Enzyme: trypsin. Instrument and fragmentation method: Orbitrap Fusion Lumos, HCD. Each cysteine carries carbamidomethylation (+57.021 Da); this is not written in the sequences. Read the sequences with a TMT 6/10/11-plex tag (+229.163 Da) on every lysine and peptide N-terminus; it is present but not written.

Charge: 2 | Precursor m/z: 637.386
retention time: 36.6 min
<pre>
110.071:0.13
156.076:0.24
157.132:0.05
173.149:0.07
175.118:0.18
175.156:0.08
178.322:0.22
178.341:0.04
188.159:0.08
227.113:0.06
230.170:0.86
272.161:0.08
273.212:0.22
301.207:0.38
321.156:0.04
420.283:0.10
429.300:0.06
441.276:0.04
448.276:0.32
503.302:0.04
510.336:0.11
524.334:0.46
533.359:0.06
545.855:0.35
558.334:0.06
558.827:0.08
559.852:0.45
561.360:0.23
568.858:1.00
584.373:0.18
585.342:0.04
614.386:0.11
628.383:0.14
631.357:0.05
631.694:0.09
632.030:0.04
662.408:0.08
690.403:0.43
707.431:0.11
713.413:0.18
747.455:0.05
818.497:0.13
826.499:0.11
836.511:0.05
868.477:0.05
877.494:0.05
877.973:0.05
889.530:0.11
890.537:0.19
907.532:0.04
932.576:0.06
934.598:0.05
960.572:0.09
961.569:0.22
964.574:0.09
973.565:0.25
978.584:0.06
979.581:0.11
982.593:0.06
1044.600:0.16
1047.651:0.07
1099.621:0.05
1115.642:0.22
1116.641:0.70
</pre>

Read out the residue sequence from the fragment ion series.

The 2+ precursor at m/z 637.386 corresponds to a neutral mass of 1272.757 Da.

We read the y series from the C-terminus, starting from water plus a proton (19.018):
y1 156.076: +137.058 = H
y2 227.113: +71.037 = A
y3 584.373: +357.260 = K(+229.16)
y4 713.413: +129.040 = E
y5 826.499: +113.086 = L/I
y6 973.565: +147.066 = F
Last y ion to MH+: 300.20 = A with the terminal +229.16

From a start of one proton (1.007), the b ions read from the N-terminal end:
b1 301.207: +300.200 = A with the terminal +229.16
b2 448.276: +147.069 = F
b3 561.360: +113.084 = L/I
b4 690.403: +129.043 = E
b5 1047.651: +357.248 = K(+229.16)
MH+ minus water minus the last b ion: 208.10 = a gap consistent with A + H

The matching peptide is AFLEKAH; 1272.760 Da is its calculated mass. Telling L from I takes more than these masses.

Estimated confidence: 99%
Annotated peaks: [(156.076, "y1"), (227.113, "y2"), (584.373, "y3"), (713.413, "y4"), (826.499, "y5"), (973.565, "y6"), (301.207, "b1"), (448.276, "b2"), (561.360, "b3"), (690.403, "b4"), (1047.651, "b5"), (524.334, "b5 2+"), (559.852, "b6 2+"), (273.212, "a1"), (420.283, "a2"), (533.359, "a3"), (662.408, "a4"), (628.383, "precursor-H2O 2+"), (747.455, "int FLEK"), (110.071, "immonium H"), (230.170, "cleaved tag")]